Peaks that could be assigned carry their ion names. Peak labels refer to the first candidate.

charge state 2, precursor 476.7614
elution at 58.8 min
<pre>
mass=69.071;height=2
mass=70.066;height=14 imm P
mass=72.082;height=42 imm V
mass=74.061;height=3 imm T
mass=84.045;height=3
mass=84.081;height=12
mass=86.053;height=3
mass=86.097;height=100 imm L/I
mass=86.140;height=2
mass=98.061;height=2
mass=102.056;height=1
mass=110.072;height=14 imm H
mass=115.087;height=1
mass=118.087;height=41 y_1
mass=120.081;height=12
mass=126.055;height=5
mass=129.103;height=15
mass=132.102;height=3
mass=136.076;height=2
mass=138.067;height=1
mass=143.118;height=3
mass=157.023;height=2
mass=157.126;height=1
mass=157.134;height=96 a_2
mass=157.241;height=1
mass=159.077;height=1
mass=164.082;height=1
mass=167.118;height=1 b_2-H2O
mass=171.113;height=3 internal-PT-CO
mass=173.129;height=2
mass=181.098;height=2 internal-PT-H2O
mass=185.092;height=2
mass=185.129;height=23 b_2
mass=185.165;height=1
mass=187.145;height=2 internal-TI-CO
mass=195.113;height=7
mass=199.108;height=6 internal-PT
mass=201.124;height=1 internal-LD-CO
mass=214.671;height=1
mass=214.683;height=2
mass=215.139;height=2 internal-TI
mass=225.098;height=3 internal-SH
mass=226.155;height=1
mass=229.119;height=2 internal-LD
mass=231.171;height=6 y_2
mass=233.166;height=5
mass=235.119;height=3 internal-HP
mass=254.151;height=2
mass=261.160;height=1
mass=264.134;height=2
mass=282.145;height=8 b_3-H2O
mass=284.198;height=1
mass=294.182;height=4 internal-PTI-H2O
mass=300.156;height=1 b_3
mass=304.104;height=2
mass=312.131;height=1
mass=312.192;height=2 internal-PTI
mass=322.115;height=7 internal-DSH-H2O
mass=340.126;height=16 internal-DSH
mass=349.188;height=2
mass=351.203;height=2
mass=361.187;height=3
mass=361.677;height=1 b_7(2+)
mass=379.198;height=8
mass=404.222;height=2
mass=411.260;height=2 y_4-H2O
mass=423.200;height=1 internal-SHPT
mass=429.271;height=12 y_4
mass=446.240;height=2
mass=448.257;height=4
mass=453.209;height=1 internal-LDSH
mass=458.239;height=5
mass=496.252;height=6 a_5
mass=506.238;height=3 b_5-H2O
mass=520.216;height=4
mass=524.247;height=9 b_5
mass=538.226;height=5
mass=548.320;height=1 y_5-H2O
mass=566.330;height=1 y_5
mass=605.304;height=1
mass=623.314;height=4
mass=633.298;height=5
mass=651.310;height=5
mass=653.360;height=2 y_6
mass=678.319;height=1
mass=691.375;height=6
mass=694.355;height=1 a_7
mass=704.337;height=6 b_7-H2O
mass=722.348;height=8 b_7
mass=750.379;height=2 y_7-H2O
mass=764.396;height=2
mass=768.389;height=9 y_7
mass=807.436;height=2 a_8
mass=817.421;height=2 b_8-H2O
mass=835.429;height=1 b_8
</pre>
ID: ALDSHPTIV - near certain, 99%
Mass error: +6.0 ppm
Explained intensity: 74%
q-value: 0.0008
Measured neutral mass: 951.508 Da
Order taken from the database: A1-L2, P6-T7

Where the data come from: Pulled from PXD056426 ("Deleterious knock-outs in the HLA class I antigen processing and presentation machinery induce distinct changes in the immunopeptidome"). Species sampled: Homo sapiens. The sample: strain: HAP1; material: cultured cells; extract: HLA class I immunopeptides (W6/32 immunoprecipitation). No protease digestion was performed before the peptides were measured. Measured on Q Exactive HF (HCD).